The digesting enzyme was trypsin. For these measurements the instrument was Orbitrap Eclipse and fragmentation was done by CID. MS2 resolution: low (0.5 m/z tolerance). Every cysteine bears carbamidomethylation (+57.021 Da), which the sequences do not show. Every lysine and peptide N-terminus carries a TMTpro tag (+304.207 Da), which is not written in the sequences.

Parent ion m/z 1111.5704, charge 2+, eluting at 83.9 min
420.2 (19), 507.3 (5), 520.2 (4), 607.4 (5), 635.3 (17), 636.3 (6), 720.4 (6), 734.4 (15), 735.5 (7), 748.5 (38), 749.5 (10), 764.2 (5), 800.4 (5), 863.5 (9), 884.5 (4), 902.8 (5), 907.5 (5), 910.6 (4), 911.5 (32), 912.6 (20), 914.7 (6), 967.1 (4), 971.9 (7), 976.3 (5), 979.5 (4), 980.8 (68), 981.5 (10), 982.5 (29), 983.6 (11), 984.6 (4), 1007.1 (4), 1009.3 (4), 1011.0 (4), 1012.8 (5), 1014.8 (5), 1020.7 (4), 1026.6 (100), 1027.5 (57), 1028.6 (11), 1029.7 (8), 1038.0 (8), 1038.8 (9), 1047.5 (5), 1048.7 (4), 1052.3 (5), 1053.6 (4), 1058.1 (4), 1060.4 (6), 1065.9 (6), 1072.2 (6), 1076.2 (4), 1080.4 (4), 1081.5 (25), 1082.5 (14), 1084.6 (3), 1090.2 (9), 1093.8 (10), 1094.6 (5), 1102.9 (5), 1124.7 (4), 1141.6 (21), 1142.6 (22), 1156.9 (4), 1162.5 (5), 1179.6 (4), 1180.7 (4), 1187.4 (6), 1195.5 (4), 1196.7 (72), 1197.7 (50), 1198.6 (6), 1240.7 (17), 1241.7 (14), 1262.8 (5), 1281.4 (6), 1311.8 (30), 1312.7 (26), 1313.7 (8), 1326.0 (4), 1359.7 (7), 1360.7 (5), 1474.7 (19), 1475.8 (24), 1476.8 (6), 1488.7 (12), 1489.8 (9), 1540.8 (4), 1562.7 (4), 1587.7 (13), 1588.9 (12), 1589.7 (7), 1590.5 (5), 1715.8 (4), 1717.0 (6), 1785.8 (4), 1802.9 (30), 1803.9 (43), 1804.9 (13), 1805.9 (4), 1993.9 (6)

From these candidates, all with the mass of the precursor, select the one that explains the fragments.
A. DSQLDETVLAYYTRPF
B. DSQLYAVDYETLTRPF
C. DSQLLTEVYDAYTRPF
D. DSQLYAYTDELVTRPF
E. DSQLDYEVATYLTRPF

(B)

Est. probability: 99%
Annotated peaks: 1026.6 y(8), 1196.7 b(8), 980.8 b(14) 2+, 1027.5 y(8) 13C, 1197.7 b(8) 13C, 1803.9 b(13), 748.5 b(4), 911.5 b(5), 1311.8 y(11), 1802.9 y(15), 982.5 b(6), 1312.7 y(11) 13C, 1081.5 b(7), 1141.6 y(9), 912.6 b(5) 13C, 1474.7 y(12), 420.2 b(1), 1240.7 y(10), 635.3 b(3), 734.4 y(6), 1241.7 y(10) 13C, 1082.5 b(7) 13C, 1587.7 y(13), 1804.9 b(13) 13C, 1588.9 y(13) 13C, 1488.7 b(10), 983.6 b(6) 13C, 749.5 b(4) 13C, 1489.8 b(10) 13C, 863.5 y(7), 735.5 y(6) 13C, 1359.7 b(9), 720.4 a(4), 636.3 b(3) 13C, 607.4 a(3), 1360.7 b(9) 13C, 507.3 b(2), 1053.6 a(7), 520.2 y(4), 1715.8 y(14), 1179.6 b(8)-NH3